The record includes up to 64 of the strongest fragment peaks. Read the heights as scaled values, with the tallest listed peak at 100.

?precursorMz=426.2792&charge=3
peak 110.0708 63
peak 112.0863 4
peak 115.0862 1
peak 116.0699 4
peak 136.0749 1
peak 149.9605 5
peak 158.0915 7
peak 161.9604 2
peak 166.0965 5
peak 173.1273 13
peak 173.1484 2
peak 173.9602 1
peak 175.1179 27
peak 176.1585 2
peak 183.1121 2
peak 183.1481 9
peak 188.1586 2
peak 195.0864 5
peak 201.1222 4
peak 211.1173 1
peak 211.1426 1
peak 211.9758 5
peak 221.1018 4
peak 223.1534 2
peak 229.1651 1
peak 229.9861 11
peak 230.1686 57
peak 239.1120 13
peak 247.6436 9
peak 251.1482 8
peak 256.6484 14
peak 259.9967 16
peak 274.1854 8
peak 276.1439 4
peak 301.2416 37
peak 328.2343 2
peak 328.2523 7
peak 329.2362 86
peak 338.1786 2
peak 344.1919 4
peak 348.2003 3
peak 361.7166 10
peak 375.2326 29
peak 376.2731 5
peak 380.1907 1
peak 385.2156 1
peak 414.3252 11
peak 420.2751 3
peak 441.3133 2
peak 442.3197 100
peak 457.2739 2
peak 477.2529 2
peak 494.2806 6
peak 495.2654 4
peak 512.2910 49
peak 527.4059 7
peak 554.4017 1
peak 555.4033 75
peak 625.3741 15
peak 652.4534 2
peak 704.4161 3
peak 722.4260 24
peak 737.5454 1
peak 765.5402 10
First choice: [+229.1629]-VLIPLHTVR
Assignment confidence: 99%
PTMs: a TMT 6/10/11-plex tag on the N-terminus
Explained intensity: 88%
Bonds covered: 8 of 8
Neutral mass: 1275.816 Da
Fragment matches:
immonium H 110.0708
immonium R-NH3 112.0863
y1-NH3 158.0915
internal TV-CO 173.1273
y1 175.1179
internal TV-H2O 183.1121
internal IP-CO 183.1481
internal TV 201.1222
internal HT-CO 211.1173
internal IP 211.1426
internal HT-H2O 221.1018
internal LH-CO 223.1534
whole tag 230.1686
internal HT 239.1120
y4-H2O^2+ 247.6436
internal LH 251.1482
y4^2+ 256.6484
y2 274.1854
a1 301.2416
b1 329.2362
internal HTV 338.1786
internal PLH 348.2003
y6^2+ 361.7166
y3 375.2326
a2 414.3252
precursor-H2O^3+ 420.2751
b2 442.3197
y4-H2O 494.2806
y4-NH3 495.2654
y4 512.2910
a3 527.4059
b3 555.4033
y5 625.3741
b4 652.4534
y6-H2O 704.4161
y6 722.4260
a5 737.5454
b5 765.5402

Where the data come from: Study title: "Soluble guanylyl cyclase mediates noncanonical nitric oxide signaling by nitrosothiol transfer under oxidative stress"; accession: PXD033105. Species listed for the study: Mus musculus and Rattus norvegicus. Proteolysis was carried out with trypsin. The data come from Q Exactive HF.